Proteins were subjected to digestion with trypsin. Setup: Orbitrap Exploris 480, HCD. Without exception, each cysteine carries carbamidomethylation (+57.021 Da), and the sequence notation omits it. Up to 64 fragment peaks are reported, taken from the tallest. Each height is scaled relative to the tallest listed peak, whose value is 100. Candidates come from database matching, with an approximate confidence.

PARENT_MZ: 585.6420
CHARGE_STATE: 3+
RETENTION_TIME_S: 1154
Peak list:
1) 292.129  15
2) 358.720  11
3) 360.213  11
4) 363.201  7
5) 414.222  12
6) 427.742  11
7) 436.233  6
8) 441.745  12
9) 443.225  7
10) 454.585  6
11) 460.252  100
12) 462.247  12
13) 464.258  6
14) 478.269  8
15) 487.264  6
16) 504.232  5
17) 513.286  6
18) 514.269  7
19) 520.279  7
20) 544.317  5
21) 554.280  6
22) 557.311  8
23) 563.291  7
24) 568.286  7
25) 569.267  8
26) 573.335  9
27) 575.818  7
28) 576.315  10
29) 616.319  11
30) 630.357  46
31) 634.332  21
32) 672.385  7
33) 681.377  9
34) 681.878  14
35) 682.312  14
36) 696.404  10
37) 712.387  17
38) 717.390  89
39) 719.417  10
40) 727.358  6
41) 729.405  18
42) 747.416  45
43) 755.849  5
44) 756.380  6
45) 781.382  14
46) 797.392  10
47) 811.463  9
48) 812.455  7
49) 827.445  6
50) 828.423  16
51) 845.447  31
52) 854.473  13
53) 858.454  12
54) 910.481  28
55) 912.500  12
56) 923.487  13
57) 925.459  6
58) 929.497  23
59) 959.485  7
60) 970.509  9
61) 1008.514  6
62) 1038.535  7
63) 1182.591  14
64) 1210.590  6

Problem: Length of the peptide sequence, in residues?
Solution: Residues: 17.

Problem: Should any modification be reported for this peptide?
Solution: Negative.

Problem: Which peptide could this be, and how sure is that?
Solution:
1. IAGHGPTLYQSGLPSTR, probability 0.99

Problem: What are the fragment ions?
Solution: {"YQ internal": 292.129, "y3": 363.201, "y8-H2O(2+)": 414.222, "b5": 436.233, "y4-NH3": 443.225, "y4": 460.252, "b11-H2O(2+)": 554.280, "b11(2+)": 563.291, "y5": 573.335, "b7-H2O": 616.319, "y6": 630.357, "b7": 634.332, "y7": 717.390, "a8": 719.417, "b8-H2O": 729.405, "b8": 747.416, "y8-H2O": 827.445, "y8-NH3": 828.423, "y8": 845.447, "b9": 910.481, "y9": 1008.514, "b10": 1038.535, "b12": 1182.591}

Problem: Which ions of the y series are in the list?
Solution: y3, y4, y5, y6, y7, y8 and y9.